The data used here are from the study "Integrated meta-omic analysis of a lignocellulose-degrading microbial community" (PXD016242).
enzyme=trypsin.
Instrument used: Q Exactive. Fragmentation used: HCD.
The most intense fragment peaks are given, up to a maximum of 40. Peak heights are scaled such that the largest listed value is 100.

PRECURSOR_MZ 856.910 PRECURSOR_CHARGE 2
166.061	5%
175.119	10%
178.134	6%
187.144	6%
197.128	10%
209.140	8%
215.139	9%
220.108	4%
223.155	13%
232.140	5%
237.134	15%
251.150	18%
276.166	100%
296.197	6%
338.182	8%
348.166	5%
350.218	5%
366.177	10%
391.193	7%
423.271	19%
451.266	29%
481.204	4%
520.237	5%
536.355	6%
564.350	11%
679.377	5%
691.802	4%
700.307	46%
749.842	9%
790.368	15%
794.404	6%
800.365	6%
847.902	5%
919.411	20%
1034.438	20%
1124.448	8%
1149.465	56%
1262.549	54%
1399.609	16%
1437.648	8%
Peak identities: 175.119 (y(1)); 187.144 (a(2)); 197.128 (b(2)-H2O); 209.140 (internal VH-CO); 215.139 (b(2)); 223.155 (internal HL-CO); 237.134 (internal VH); 251.150 (internal HL); 276.166 (y(2)); 296.197 (b(3)-H2O); 338.182 (internal TVH); 350.218 (internal VHL); 366.177 (internal HLD); 391.193 (y(3)); 423.271 (a(4)); 451.266 (b(4)); 481.204 (internal HLDD); 520.237 (y(4)); 536.355 (a(5)); 564.350 (b(5)); 679.377 (b(6)); 700.307 (y(12)²⁺); 749.842 (y(13)²⁺); 790.368 (y(7)); 794.404 (b(7)); 800.365 (y(14)²⁺); 847.902 (parent-H2O²⁺); 919.411 (y(8)); 1034.438 (y(9)); 1149.465 (y(10)); 1262.549 (y(11)); 1399.609 (y(12)); 1437.648 (b(13))
Putative peptide: ITVHLDDEGNVEDTR [confident]
Monoisotopic mass: 1711.8013 Da | Cleavages seen: 12 of 14 | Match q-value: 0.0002 | Source protein: Ni/Fe hydrogenase subunit alpha (DNK57_05510, A0A842YQQ1) | Protein's organism: Methanothermobacter thermautotrophicus | Observed mass: 1711.805 Da